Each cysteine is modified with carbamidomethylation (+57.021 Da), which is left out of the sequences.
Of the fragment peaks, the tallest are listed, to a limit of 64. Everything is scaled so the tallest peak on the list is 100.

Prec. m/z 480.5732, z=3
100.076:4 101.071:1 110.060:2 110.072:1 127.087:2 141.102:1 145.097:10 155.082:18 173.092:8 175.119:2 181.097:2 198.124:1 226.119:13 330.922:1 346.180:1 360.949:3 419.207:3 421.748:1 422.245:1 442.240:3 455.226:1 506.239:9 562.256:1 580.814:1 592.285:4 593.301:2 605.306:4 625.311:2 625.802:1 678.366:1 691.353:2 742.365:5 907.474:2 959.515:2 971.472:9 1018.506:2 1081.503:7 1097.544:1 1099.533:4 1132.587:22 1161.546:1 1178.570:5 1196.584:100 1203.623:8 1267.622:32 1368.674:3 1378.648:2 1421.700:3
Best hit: ATAPQTQHVSPM(ox)R
Assignment confidence: 0.99
PTMs: oxidation on M12
Chemical formula: C59H98N20O20S
Precursor error: -0.6 ppm
Intensity explained: 86%
Protein match: Elongation factor 1-delta (EEF1D, P29692)
Protein positions: 124-136
Species: Homo sapiens
Residues whose order the peaks leave open: T6-Q7, P11-M12
Peak assignments:
101.071,immonium Q
110.072,immonium H
145.097,a2
155.082,b2-H2O
173.092,b2
175.119,y1
226.119,b3-H2O
419.207,y3
442.240,y4-CH4SO
455.226,internal-PQTQ
506.239,y4
592.285,internal-PQTQH
605.306,y5
625.311,y11-H2O 2+
625.802,y11-NH3 2+
678.366,y6-CH4SO
691.353,internal-PQTQHV
742.365,y6
907.474,y8-CH4SO
971.472,y8
1099.533,y9
1132.587,y10-CH4SO
1178.570,y10-H2O
1196.584,y10
1203.623,y11-CH4SO
1267.622,y11
1368.674,y12

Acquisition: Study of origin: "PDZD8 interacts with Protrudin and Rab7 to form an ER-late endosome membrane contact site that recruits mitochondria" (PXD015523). Species sampled: Homo sapiens. Experimental condition: strain: HCT116; material: cells; treatment: DSP crosslinking; extract: immunoprecipitation, on-bead tryptic digest. Digestion: trypsin. The measurements were made on Q Exactive Plus. The peak lists were processed by MaxQuant, which moves fragments of known charge to their 1+ m/z.